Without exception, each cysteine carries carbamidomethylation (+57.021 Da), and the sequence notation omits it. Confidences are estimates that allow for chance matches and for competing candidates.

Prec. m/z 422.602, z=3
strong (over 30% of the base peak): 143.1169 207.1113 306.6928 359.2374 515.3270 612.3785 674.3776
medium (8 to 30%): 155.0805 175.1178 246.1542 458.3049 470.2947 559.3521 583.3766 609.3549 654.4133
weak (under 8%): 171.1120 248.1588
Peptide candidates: {"KIEVLAPGVIAR": "almost certain, 99%"}
Mods: none
Elemental formula: C58H104N16O15
Monoisotopic mass: 1264.7867 Da
Explained intensity: 69%
Cleavages seen: 8 of 11
Annotation: 175.1178 y1 +R, 246.1542 y2 +A, 359.2374 y3 +I, 458.3049 y4 +V, 515.3270 y5 +G, 612.3785 y6 +P, 306.6928 y6^2+, 470.2947 b4, 583.3766 b5 +L, 654.4133 b6 +A, 155.0805 internal PG

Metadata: Cleavage enzyme: trypsin. Data acquired on Q Exactive.